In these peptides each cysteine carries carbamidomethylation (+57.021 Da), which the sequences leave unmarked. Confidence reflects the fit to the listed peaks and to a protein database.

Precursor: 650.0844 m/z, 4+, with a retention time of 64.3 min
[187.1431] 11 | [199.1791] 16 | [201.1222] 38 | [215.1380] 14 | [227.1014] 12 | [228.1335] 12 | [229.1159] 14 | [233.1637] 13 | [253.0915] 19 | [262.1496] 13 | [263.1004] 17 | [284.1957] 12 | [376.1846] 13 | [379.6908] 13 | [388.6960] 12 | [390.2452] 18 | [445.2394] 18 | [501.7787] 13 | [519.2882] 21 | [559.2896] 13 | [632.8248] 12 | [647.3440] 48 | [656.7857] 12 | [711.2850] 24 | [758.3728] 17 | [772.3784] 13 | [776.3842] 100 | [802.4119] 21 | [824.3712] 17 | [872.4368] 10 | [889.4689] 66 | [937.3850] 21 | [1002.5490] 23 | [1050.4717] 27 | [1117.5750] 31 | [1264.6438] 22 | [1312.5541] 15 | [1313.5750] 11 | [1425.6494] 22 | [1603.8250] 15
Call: GLLSLEEHDPELFDLIEQEKSR
Confidence: 99%
Molecular formula: C114H181N29O40
Precursor error: +2.5 ppm
Share of listed intensity explained: 73%
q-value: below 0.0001
Protein match: Serine hydroxymethyltransferase (PTTT1_LOCUS44092, A0A8J9TKJ8)
Precursor neutral mass: 2596.308 Da
Residues whose order the peaks leave open: G1-L3, S4-D9, P10-L12, S21-R22
Fragment assignments:
  262.1496 y2
  390.2452 y3
  519.2882 y4
  647.3440 y5
  776.3842 y6
  388.6960 y6(2+)
  889.4689 y7
  445.2394 y7(2+)
  1002.5490 y8
  501.7787 y8(2+)
  1117.5750 y9
  559.2896 y9(2+)
  1264.6438 y10
  632.8248 y10(2+)
  1603.8250 y13
  802.4119 y13(2+)
  284.1957 b3
  758.3728 y6-H2O
  379.6908 y6-H2O(2+)
  872.4368 y7-NH3
  201.1222 internal LS
  227.1014 internal PE
  229.1159 internal DL
  253.0915 internal HD
  263.1004 internal FD
  376.1846 internal LFD

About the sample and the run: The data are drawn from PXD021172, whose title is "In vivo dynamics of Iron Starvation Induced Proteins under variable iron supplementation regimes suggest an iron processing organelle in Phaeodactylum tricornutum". The sample originates from Phaeodactylum tricornutum. Protease: trypsin. Data were collected on Q Exactive Plus.